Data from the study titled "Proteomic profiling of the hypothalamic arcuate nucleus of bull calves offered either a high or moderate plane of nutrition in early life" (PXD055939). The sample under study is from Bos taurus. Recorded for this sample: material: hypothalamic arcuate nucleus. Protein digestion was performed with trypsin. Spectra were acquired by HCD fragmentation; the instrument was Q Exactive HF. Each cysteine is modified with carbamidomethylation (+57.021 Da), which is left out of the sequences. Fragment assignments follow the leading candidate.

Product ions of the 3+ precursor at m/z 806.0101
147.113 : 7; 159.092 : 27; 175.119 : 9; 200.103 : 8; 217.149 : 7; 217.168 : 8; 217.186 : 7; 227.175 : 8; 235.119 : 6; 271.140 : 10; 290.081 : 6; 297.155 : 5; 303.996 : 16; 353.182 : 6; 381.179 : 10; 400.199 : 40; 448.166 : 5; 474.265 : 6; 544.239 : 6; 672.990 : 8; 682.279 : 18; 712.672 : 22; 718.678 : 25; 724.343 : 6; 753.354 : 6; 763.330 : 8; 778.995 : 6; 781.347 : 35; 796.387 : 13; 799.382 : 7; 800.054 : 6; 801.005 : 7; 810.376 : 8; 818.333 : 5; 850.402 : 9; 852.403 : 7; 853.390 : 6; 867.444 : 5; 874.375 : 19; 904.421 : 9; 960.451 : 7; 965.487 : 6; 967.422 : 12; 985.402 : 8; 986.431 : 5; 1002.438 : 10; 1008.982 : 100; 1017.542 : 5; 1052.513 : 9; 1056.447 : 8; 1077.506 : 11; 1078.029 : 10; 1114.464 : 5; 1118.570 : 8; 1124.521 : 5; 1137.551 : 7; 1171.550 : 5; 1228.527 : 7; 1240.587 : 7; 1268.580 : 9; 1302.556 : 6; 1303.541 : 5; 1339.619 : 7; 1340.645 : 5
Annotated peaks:
- y1, 147.113
- immonium W, 159.092
- y3, 381.179
- internal WM(+15.99)N, 448.166
- y4, 544.239
- b7, 682.279
- a8, 753.354
- b8-H2O, 763.330
- b8, 781.347
- y7-CH4SO, 810.376
- y12++, 818.333
- y7, 874.375
- b9, 967.422
- y8-NH3, 985.402
- y8, 1002.438
- b10, 1114.464
- y9-CH4SO, 1124.521
- y10, 1302.556
Potential peptides:
  HGTDDGVVWM(+15.99)NWQGSWYSM(+15.99)K, probability 0.99
Molecular formula: C107H146N28O33S2 | Monoisotopic mass: 2415.0049 Da | Mass error: +1.5 ppm | Protein: Fibrinogen beta chain (FGB, P02676) | Taxon: Bos taurus | Residues whose order the peaks leave open: H1-V7, N11-W12, G14-W16, S18-M19